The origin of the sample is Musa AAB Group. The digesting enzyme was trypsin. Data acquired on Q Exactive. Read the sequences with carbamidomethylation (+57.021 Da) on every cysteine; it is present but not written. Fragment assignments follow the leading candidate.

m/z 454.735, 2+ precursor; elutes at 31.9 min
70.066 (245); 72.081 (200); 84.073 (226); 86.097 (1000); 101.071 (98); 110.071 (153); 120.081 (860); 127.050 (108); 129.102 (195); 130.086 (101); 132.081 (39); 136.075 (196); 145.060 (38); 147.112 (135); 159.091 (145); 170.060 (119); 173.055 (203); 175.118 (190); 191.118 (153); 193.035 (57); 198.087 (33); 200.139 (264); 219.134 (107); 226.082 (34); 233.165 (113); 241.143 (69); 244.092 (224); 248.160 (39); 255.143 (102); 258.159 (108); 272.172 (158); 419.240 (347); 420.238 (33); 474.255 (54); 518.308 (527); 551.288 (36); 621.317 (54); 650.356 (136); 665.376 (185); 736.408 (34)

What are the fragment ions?
m/z 175.118: y1 +R
m/z 272.172: y2 +P
m/z 419.240: y3 +F
m/z 518.308: y4 +V
m/z 665.376: y5 +F
m/z 736.408: y6 +A
m/z 173.055: b2 +GD
m/z 244.092: b3 +A
m/z 255.143: y2-17
m/z 226.082: b3-18
m/z 145.060: a2
m/z 70.066: imm. P
m/z 72.081: imm. V
m/z 120.081: imm. F

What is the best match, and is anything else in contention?
GDAFVFPR
ID confidence: 0.99
Lower-ranked matches: none

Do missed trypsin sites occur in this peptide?
None were missed.

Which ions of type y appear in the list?
y1, y2, y3, y4, y5 and y6.